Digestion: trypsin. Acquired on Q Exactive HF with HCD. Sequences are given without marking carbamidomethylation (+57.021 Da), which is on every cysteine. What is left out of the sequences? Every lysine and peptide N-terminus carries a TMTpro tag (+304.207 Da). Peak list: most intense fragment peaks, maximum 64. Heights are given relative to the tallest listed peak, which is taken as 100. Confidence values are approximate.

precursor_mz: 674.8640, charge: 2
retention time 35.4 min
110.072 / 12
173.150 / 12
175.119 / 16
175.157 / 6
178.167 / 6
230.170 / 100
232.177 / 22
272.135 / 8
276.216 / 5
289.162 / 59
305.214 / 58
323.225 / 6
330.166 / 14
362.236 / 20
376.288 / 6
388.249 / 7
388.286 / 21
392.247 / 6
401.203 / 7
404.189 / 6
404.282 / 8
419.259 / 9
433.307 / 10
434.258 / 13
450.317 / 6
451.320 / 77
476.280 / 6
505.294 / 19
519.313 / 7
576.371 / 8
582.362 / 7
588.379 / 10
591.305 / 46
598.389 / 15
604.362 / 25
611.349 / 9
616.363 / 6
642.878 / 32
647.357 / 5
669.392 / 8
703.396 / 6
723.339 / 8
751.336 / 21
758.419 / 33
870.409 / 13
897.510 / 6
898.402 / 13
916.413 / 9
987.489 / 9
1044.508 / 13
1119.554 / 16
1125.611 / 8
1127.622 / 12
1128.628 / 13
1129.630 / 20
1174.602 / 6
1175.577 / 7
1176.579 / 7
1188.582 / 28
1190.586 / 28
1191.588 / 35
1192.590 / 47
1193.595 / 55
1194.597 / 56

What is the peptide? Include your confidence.
GGGDCFK (very strong, 99%)

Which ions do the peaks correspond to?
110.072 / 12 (?)
173.150 / 12 (?)
175.119 / 16 (?)
175.157 / 6 (?)
178.167 / 6 (?)
230.170 / 100 (?)
232.177 / 22 (?)
272.135 / 8 (?)
276.216 / 5 (?)
289.162 / 59 (?)
305.214 / 58 (cleaved tag)
323.225 / 6 (?)
330.166 / 14 (?)
362.236 / 20 (b1)
376.288 / 6 (?)
388.249 / 7 (?)
388.286 / 21 (?)
392.247 / 6 (?)
401.203 / 7 (?)
404.189 / 6 (?)
404.282 / 8 (?)
419.259 / 9 (b2)
433.307 / 10 (y1-H2O)
434.258 / 13 (?)
450.317 / 6 (?)
451.320 / 77 (y1)
476.280 / 6 (b3)
505.294 / 19 (?)
519.313 / 7 (?)
576.371 / 8 (?)
582.362 / 7 (?)
588.379 / 10 (?)
591.305 / 46 (b4)
598.389 / 15 (y2)
604.362 / 25 (?)
611.349 / 9 (?)
616.363 / 6 (?)
642.878 / 32 (?)
647.357 / 5 (?)
669.392 / 8 (?)
703.396 / 6 (?)
723.339 / 8 (a5)
751.336 / 21 (b5)
758.419 / 33 (y3)
870.409 / 13 (a6)
897.510 / 6 (?)
898.402 / 13 (b6)
916.413 / 9 (?)
987.489 / 9 (y6)
1044.508 / 13 (?)
1119.554 / 16 (?)
1125.611 / 8 (?)
1127.622 / 12 (?)
1128.628 / 13 (?)
1129.630 / 20 (?)
1174.602 / 6 (?)
1175.577 / 7 (?)
1176.579 / 7 (?)
1188.582 / 28 (?)
1190.586 / 28 (?)
1191.588 / 35 (?)
1192.590 / 47 (?)
1193.595 / 55 (?)
1194.597 / 56 (?)